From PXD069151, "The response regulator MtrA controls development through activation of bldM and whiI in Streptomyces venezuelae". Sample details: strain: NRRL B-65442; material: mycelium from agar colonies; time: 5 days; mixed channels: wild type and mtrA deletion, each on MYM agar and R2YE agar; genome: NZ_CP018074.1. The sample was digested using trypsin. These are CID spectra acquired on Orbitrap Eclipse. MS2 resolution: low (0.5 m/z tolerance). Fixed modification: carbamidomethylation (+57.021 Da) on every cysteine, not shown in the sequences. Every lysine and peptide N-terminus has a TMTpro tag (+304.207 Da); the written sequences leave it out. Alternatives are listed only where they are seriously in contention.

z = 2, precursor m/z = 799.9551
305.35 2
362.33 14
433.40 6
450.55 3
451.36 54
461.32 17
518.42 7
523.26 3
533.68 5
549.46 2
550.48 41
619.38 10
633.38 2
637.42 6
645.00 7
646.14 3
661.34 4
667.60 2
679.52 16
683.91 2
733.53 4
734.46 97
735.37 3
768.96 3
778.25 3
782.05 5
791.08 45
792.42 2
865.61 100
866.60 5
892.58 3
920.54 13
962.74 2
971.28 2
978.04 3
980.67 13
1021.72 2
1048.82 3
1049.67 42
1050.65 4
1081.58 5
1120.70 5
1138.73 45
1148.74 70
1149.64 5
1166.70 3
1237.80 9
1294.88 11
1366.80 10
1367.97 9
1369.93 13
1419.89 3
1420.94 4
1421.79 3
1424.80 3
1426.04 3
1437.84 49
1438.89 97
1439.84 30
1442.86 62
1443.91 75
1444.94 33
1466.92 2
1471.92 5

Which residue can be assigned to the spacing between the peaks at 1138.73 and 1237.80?
Gap of 99.07 observed, consistent with residue mass 99.07 for valine (V).

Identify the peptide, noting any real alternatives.
  GVGTDWEVK 99%

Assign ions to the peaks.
[(362.33, "b1+"), (451.36, "y1+"), (461.32, "b2+"), (518.42, "b3+"), (550.48, "y2+"), (619.38, "b4+ or y8++"), (679.52, "y3+"), (734.46, "b5+"), (735.37, "b5+ isotope"), (791.08, "precursor-H2O++"), (865.61, "y4+"), (866.60, "y4+ isotope"), (892.58, "a6+"), (920.54, "b6+"), (962.74, "y5-H2O+"), (980.67, "y5+"), (1049.67, "b7+"), (1050.65, "b7+ isotope"), (1081.58, "y6+"), (1138.73, "y7+"), (1148.74, "b8+"), (1149.64, "b8+ isotope"), (1237.80, "y8+")]

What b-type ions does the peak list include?
b1, b2, b3, b5, b6, b7 and b8.